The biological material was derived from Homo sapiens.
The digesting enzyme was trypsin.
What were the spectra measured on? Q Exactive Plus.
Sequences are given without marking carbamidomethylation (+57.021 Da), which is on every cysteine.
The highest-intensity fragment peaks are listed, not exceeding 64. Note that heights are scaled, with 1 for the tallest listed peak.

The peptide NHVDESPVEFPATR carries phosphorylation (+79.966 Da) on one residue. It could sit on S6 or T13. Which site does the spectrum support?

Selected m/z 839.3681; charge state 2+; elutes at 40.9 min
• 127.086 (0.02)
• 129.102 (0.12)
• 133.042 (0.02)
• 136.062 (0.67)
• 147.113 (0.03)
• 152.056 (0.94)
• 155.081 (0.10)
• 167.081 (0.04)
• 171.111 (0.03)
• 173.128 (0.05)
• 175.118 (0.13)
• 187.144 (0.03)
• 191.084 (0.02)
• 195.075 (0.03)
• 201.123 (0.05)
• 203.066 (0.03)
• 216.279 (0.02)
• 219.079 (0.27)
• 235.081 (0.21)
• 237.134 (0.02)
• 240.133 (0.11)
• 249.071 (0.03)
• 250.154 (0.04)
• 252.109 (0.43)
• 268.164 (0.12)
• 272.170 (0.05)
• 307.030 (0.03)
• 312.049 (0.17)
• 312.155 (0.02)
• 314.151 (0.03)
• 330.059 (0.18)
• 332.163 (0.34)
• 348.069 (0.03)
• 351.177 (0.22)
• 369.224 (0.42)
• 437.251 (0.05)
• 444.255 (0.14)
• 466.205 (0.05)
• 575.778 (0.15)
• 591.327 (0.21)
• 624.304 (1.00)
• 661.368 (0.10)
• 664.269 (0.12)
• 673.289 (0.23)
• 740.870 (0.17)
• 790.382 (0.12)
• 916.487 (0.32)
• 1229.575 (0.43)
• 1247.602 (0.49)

It sits on S6: NHVDES[Phospho]PVEFPATR. y4 at 444.255, y5 at 591.327 and y8 at 916.487 will fit S6 but will not fit T13.

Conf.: secure, 99%
Peak annotations:
| m/z | ion |
|---|---|
| 175.118 | y1 |
| 235.081 | b2-NH3 |
| 252.109 | b2 |
| 351.177 | b3 |
| 444.255 | y4 |
| 466.205 | b4 |
| 591.327 | y5 |
| 664.269 | y11++ |
| 790.382 | prec-H3PO4++ |
| 916.487 | y8 |
| 1229.575 | y11-H3PO4 |